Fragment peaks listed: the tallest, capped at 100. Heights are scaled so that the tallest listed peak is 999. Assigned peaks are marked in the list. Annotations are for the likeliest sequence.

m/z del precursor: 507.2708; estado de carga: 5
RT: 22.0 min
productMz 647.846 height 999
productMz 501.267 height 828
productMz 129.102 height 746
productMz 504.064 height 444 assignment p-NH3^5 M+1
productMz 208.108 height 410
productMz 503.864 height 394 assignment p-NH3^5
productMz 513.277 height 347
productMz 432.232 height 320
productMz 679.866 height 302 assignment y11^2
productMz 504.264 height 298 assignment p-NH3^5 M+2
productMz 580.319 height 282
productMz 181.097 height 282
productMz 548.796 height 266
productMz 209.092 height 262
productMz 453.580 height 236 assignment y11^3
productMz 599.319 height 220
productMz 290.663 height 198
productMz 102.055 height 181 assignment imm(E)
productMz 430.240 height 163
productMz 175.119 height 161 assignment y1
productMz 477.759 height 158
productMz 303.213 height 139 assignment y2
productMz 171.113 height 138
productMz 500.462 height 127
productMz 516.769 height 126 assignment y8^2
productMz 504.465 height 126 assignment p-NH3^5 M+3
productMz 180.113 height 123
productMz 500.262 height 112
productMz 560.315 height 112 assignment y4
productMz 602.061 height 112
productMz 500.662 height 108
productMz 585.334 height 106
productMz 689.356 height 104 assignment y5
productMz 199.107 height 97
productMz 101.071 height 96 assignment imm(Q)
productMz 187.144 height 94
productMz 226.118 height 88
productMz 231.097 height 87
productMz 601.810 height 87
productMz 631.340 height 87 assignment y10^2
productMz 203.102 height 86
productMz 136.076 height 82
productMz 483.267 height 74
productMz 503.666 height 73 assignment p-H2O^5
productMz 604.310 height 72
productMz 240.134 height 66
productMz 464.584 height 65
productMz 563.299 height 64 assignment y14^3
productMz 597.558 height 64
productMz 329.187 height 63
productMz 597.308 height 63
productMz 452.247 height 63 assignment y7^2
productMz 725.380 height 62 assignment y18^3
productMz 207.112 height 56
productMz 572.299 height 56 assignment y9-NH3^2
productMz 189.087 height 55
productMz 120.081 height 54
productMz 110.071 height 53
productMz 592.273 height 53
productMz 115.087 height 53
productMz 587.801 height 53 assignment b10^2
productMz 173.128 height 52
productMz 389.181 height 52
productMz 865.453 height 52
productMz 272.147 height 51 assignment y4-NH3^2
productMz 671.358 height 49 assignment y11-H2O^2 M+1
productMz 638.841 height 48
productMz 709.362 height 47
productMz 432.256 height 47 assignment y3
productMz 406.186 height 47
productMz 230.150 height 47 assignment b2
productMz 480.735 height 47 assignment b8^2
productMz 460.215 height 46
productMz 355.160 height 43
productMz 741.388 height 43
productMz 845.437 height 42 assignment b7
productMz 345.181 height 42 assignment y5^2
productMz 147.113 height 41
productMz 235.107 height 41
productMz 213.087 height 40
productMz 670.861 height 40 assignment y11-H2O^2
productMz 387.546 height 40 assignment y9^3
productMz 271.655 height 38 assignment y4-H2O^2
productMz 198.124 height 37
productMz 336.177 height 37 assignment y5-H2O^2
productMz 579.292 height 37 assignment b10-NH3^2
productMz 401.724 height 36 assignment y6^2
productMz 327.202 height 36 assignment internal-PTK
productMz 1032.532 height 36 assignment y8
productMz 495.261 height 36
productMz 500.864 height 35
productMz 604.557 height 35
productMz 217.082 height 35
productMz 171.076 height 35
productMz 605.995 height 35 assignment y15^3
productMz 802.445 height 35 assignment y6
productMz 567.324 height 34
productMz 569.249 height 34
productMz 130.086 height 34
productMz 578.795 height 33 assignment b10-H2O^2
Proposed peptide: KTETQEKN(deam)TLPTKETIEQEKR
Confidence: 70%
Not ruled out: KTETQEKNTLPTKETIEQEKR isolated at M+1 (15%); KTETQ(deam)EKNTLPTKETIEQEKR (10%)

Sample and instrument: Species of origin: Homo sapiens. Recorded for this sample: method: strong cation exchange fractionation; extract: strong cation exchange peptide fraction; fraction: SCX fraction 5. The proteins were cleaved with trypsin. The experiment used HCD for fragmentation.